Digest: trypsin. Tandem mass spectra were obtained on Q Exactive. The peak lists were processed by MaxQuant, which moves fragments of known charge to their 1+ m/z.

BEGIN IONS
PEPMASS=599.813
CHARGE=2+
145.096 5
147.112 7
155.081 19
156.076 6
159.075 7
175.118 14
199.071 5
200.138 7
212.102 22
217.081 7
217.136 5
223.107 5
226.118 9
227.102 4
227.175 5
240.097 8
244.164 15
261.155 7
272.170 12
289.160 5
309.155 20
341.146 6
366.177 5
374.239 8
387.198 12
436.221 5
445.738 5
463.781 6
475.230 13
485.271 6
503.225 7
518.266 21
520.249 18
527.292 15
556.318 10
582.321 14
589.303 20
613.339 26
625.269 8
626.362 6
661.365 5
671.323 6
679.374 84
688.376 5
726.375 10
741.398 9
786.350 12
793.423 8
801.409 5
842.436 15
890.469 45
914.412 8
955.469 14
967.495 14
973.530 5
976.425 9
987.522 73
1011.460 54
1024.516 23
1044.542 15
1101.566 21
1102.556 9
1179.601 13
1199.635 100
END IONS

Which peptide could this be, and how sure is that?
PGGPPNPPGPSPK - 99%

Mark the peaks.
y1: 147.11
b2: 155.08
b3: 212.10
y2: 244.16
b4: 309.16
int GPPN: 366.18
y9 2+: 445.74
y5: 485.27
b6-NH3: 503.23
b6: 520.25
y6: 582.32
y7-H2O: 661.37
y7: 679.37
y8: 793.42
y9: 890.47
y10: 987.52
y11: 1044.54
y12: 1101.57

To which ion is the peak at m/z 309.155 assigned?
The identity of the m/z 309.155 peak is b4: the first 4 residues (PGGP), charge 1+.

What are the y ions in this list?
y1, y2, y5, y6, y7, y8, y9, y10, y11 and y12.

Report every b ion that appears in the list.
b2, b3, b4 and b6.

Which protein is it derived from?
Protein Wiz (WIZ, O95785), residues 1096 to 1108.